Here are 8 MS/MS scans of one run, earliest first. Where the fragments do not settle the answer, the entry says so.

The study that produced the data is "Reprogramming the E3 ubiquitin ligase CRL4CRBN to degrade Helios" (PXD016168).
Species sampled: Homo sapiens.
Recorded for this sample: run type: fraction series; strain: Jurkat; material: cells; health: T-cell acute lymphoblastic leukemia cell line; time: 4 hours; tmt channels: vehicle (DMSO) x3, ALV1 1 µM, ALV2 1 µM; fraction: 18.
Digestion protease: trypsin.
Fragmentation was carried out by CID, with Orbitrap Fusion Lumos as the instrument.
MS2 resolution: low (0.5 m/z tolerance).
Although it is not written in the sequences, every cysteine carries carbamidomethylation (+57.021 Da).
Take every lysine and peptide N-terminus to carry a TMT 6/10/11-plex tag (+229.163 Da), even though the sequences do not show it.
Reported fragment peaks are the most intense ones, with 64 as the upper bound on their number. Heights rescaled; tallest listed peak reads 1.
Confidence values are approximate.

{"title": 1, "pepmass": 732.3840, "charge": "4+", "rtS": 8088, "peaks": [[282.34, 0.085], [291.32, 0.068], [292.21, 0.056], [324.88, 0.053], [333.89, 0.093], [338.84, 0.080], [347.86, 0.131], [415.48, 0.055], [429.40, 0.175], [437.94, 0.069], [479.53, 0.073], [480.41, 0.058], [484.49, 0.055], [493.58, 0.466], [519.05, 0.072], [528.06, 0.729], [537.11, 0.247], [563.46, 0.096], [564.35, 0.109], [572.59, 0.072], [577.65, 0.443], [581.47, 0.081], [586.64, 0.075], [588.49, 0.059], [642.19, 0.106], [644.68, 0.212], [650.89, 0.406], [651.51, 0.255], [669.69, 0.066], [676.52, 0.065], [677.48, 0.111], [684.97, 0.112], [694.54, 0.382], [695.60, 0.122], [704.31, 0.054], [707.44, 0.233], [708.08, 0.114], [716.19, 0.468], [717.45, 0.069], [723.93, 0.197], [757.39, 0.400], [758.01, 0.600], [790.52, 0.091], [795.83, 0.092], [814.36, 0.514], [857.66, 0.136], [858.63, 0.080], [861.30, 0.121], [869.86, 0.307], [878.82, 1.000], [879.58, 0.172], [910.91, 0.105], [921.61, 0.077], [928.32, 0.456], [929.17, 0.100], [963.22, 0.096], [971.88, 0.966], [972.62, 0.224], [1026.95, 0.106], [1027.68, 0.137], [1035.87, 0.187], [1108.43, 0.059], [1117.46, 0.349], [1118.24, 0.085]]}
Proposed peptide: LHTIYQSVELPETHQMLLQTCR [0.99]
Backbone bonds with an ion: 12 of 21
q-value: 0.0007
Neutral mass: 2925.507 Da
Peak identities: 878.82 (y14^2+); 971.88 (y16^2+); 814.36 (y13^2+); 493.58 (b6^2+); 928.32 (y15^2+); 650.89 (b9^2+); 757.39 (y12^2+); 694.54 (b4); 1117.46 (y18^2+); 537.11 (b7^2+ or y13-18^3+); 1035.87 (y17^2+); 429.40 (b5^2+); 857.66 (b5); 347.86 (b4^2+); 695.60 (b4 isotope); 677.48 (y5); 564.35 (y4); 563.46 (b3-18); 790.52 (y6); 581.47 (b3); 858.63 (b5 isotope); 921.61 (y7); 291.32 (b3^2+); 676.52 (b4-18)

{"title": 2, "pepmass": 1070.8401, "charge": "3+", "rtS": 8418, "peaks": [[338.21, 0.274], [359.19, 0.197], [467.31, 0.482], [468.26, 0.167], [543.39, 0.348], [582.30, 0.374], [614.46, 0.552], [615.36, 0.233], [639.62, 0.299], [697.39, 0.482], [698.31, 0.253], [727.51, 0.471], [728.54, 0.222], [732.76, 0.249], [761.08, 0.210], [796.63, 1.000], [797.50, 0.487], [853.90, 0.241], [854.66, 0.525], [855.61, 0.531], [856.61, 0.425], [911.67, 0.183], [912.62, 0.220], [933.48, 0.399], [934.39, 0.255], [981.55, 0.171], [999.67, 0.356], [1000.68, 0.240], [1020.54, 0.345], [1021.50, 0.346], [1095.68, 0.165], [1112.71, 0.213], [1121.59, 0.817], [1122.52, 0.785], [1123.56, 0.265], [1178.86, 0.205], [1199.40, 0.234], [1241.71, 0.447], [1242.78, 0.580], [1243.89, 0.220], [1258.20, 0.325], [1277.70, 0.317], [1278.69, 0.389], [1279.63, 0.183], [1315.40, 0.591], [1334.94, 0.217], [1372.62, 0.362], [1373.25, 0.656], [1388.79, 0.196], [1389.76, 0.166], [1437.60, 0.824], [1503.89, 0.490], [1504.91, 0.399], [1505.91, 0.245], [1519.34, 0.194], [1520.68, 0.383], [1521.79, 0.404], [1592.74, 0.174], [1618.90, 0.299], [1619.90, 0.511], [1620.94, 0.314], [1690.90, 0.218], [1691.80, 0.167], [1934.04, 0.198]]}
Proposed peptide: EALALQGSLEFDDAGGEGVTSHVDDEYR selected as M+1 [0.30]
Neutral mass: 3209.498 Da (M+1 peak)
Peak identities: 796.63 (y15^2+); 1121.59 (y9); 614.46 (b4); 855.61 (b6); 1503.89 (b12); 467.31 (y3); 697.39 (y5); 727.51 (b5); 1241.71 (b10); 1521.79 (y14 isotope); 1504.91 (b12 isotope); 933.48 (y7); 1520.68 (y14); 582.30 (y4); 1372.62 (b25^2+); 999.67 (b8); 543.39 (b3); 1020.54 (y8); 1277.70 (y11); 639.62 (y11^2+); 1618.90 (b13); 338.21 (y2); 934.39 (y7 isotope); 698.31 (y5 isotope); 853.90 (y16^2+); 1000.68 (b8 isotope); 615.36 (b4 isotope); 728.54 (b5 isotope); 912.62 (b7); 1112.71 (b9); 761.08 (y14^2+); 359.19 (b1); 1388.79 (b11); 911.67 (y17^2+); 981.55 (b8-18); 468.26 (y3 isotope); 1389.76 (b11 isotope); 1095.68 (b20^2+ or b9-17)

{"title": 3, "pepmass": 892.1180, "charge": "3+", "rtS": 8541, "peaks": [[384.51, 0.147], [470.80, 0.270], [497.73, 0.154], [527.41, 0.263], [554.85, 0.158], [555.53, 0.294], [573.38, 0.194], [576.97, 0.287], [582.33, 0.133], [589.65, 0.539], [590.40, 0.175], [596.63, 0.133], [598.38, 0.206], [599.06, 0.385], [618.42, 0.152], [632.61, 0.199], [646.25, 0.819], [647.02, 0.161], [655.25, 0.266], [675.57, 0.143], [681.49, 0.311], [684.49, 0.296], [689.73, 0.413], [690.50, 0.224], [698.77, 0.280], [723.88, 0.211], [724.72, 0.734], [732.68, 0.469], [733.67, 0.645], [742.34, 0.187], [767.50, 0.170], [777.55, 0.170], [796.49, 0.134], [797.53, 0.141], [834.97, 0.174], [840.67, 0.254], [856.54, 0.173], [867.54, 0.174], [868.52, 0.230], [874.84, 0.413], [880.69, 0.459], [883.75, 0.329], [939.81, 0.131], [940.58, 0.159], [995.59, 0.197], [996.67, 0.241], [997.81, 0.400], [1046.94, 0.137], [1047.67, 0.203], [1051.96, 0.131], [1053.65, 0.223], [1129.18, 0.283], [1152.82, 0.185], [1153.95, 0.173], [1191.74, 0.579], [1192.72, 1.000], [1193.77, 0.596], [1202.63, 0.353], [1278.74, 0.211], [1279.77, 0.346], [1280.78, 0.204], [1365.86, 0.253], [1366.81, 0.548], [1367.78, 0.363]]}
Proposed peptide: LDDGHLNN(+0.98)SLSSPVQADVYFPR [0.65] / LDDGHLN(+0.98)NSLSSPVQADVYFPR [0.10] / LDDGHLNNSLSSPVQ(+0.98)ADVYFPR [0.10]
Neutral mass: 2673.332 Da
Peak identities for the leading candidate: 733.67 (b12-18^2+); 1191.74 (y10); 880.69 (b6); 997.81 (b17^2+); 599.06 (b9^2+); 681.49 (y5); 555.53 (b8^2+ or b3-18); 840.67 (b14^2+); 1365.86 (y12); 1278.74 (y11); 995.59 (y8); 573.38 (b3); 742.34 (b12^2+); 867.54 (y7); 767.50 (b5); 384.51 (b5^2+); 796.49 (y6); 596.63 (y10^2+); 582.33 (y4); 1051.96 (y19^2+)

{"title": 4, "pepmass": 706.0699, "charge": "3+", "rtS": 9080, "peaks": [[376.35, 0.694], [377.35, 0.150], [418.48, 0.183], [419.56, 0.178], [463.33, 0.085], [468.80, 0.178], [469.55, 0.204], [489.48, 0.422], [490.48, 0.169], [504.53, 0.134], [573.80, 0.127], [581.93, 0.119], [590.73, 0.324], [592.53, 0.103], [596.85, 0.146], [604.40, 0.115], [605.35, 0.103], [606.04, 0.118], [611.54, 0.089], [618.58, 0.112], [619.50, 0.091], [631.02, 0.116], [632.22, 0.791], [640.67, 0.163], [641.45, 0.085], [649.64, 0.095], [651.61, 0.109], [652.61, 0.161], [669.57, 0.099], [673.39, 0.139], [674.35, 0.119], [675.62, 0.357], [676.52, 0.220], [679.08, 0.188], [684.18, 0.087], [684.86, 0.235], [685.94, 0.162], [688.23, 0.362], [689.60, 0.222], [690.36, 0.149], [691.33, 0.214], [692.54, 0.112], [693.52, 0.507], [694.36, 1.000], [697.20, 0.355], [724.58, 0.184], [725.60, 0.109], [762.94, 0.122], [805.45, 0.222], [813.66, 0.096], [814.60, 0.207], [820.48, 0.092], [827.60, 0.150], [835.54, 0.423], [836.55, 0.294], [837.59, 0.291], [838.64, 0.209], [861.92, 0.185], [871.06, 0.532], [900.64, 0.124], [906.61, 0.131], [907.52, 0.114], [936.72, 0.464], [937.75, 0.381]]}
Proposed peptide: PGNILLVDGTACGEIK selected as M+1 [0.90]
Backbone bonds with an ion: 9 of 15
Neutral mass: 2115.188 Da (M+1 peak)
Peak identities: 632.22 (b11-18^2+); 376.35 (y1); 936.72 (b7); 835.54 (y5); 489.48 (y2); 675.62 (y4); 590.73 (y9^2+); 836.55 (y5 isotope); 724.58 (b5); 490.48 (y2 isotope); 377.35 (y1 isotope); 906.61 (y6); 618.58 (y3); 725.60 (b5 isotope); 611.54 (b4)

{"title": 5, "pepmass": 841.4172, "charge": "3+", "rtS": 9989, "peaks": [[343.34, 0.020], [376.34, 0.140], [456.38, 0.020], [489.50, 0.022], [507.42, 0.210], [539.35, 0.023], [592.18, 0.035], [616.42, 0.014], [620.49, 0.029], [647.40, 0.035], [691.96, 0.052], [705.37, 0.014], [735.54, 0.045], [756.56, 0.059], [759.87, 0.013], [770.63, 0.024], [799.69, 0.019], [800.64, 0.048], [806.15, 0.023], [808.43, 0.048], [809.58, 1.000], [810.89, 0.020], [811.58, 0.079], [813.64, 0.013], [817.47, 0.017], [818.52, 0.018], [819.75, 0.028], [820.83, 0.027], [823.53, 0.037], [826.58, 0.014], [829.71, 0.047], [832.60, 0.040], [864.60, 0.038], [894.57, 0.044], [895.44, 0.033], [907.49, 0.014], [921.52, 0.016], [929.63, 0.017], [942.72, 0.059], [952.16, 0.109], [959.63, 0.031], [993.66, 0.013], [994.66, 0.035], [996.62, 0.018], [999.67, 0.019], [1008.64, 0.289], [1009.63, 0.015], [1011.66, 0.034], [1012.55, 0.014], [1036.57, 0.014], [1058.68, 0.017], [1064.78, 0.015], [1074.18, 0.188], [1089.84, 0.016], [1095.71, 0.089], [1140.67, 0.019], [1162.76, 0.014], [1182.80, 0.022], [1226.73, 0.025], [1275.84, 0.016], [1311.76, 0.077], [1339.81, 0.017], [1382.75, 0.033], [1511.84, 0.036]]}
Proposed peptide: DS(+27.99)GPPPSTVSEAEFEDIMK [0.45] / DSGPPPS(+27.99)TVSEAEFEDIMK [0.30]
Neutral mass: 2521.230 Da
Peak identities for the leading candidate: 1008.64 (b17^2+); 507.42 (y2); 1074.18 (b18^2+); 376.34 (y1); 952.16 (b16^2+); 1095.71 (b9); 1311.76 (b11); 756.56 (b13^2+); 691.96 (b12^2+); 808.43 (b6); 735.54 (y4); 894.57 (b15^2+); 864.60 (y5); 1511.84 (b13); 647.40 (b11-18^2+); 1011.66 (y6); 1382.75 (b12); 620.49 (y3); 539.35 (b9-18^2+); 1182.80 (b10); 996.62 (b8); 1012.55 (y6 isotope)

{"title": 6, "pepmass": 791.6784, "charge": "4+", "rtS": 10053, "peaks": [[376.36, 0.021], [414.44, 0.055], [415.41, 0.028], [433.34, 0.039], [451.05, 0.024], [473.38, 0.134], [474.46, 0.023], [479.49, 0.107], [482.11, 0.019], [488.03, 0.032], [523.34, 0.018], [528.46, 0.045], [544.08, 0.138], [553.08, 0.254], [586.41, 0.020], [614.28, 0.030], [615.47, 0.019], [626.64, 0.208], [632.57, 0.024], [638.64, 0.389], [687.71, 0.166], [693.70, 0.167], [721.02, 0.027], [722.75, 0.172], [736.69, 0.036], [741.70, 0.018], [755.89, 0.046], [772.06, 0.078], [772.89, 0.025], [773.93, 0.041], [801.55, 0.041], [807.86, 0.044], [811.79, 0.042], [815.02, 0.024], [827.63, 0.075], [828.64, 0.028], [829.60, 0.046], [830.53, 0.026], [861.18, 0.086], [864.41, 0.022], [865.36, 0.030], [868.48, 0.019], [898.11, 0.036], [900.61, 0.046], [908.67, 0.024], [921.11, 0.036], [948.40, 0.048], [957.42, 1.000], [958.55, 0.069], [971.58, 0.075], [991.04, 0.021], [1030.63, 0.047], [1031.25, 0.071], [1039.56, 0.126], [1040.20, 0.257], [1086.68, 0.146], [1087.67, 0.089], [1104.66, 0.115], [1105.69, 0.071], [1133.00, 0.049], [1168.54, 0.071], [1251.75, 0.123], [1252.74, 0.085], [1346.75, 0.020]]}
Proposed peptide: NLASGEVGFFPSDAVKPCPCVPK [0.99]
Backbone bonds with an ion: 13 of 22
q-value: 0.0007
Neutral mass: 3162.684 Da
Peak identities: 957.42 (y13^2+); 638.64 (y13^3+); 553.08 (b9^2+); 626.64 (b10^2+); 722.75 (y8^2+); 687.71 (y14^3+); 1086.68 (y7 or b9-18); 544.08 (y7^2+); 473.38 (y2); 1039.56 (b16^2+); 1251.75 (b10); 1104.66 (b9); 479.49 (b8^2+); 861.18 (b15^2+); 1252.74 (b10 isotope); 772.06 (y9^2+); 971.58 (y6-18); 1105.69 (b9 isotope); 900.61 (b7); 829.60 (y5); 528.46 (b3); 801.55 (b6); 830.53 (y5 isotope); 908.67 (y12^2+); 474.46 (y2 isotope); 376.36 (y1)

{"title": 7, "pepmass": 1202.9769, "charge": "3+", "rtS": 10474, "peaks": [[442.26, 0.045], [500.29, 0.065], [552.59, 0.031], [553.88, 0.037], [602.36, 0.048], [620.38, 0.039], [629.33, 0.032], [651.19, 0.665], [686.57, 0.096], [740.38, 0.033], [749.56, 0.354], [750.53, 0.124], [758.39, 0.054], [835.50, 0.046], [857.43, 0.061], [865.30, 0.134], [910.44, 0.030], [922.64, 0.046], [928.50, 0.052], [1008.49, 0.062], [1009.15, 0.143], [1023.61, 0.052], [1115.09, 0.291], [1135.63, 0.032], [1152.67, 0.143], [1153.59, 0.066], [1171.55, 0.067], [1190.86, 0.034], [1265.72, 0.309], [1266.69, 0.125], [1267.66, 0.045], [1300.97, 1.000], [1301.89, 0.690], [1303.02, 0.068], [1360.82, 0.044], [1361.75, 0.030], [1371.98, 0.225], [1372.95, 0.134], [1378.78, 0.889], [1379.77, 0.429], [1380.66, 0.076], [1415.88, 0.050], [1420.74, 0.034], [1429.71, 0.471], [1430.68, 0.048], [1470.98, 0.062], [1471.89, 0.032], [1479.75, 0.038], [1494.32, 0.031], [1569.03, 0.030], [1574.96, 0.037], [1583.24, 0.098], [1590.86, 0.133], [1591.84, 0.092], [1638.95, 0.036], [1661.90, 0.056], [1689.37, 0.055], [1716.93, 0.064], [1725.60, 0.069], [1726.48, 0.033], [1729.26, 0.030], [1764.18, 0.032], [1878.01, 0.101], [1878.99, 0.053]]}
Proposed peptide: TTGMSQSTELLPDATDEEVAPPKPPLPGIR selected as M+1 [0.99]
Backbone bonds with an ion: 15 of 29
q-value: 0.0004
Neutral mass: 3605.909 Da (M+1 peak)
Peak identities: 1300.97 (y10); 1378.78 (b11); 1301.89 (y10 isotope); 651.19 (y10^2+); 1429.71 (b23^2+); 1379.77 (b11 isotope); 749.56 (y7); 1265.72 (b10); 1115.09 (y19^2+); 1371.98 (y11); 1152.67 (b9); 865.30 (y14^2+); 1372.95 (y11 isotope); 1590.86 (b13); 1266.69 (b10 isotope); 750.53 (y7 isotope); 1878.01 (b16); 1583.24 (b26^2+); 686.57 (y11^2+); 1591.84 (b13 isotope); 1470.98 (y12); 1661.90 (b14); 1878.99 (b16 isotope); 1023.61 (b8); 602.36 (b4-18); 835.50 (b6); 442.26 (y4); 1360.82 (b11-18); 620.38 (b4); 553.88 (y8^2+); 1471.89 (y12 isotope); 1135.63 (b9-17); 1729.26 (y14)

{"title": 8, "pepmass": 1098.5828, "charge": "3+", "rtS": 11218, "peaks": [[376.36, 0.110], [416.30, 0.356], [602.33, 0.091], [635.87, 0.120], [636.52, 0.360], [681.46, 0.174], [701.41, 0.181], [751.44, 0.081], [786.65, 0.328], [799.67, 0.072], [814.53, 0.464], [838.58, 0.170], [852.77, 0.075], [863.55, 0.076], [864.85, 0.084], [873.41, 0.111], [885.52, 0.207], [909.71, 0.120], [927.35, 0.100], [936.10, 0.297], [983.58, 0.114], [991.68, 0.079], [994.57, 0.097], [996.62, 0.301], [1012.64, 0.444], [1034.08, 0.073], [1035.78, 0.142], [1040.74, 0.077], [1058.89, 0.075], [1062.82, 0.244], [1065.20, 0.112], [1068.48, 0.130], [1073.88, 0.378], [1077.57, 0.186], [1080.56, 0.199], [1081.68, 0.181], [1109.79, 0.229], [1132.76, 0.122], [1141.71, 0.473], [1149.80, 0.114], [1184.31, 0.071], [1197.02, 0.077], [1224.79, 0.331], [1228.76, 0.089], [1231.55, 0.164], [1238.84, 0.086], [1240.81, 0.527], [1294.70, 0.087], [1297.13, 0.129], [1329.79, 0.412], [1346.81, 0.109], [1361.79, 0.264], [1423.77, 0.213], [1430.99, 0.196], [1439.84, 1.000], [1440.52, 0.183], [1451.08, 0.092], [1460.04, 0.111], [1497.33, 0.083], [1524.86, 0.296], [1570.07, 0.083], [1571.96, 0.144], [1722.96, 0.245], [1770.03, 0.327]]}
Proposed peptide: AN(+0.98)GEVLPTPGQETPTPIHDLSASDFLK [0.95]
Backbone bonds with an ion: 19 of 26
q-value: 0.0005
Neutral mass: 3292.727 Da
Peak identities: 1439.84 (y25^2+); 1240.81 (y21^2+); 1141.71 (y19^2+); 814.53 (b6); 1012.64 (b8); 1329.79 (b24^2+); 636.52 (y3); 416.30 (b2); 1224.79 (y9); 786.65 (y12^2+); 1770.03 (y14); 996.62 (y7); 936.10 (y15^2+); 1524.86 (b13); 1361.79 (y10); 1722.96 (b15); 1109.79 (y8); 1423.77 (b12); 885.52 (y14^2+); 1430.99 (y25-18^2+); 701.41 (b5); 681.46 (y10^2+); 838.58 (y5); 1571.96 (y12); 1035.78 (b18^2+); 1297.13 (y22^2+); 1132.76 (y19-18^2+); 909.71 (y6); 1149.80 (b20^2+); 1460.04 (b26^2+); 376.36 (y1); 1346.81 (y23^2+); 994.57 (b8-18); 602.33 (b4); 1228.76 (b22^2+); 1294.70 (b11); 1497.33 (y26^2+); 751.44 (y4); 991.68 (y16-18^2+); 1184.31 (b21-18^2+)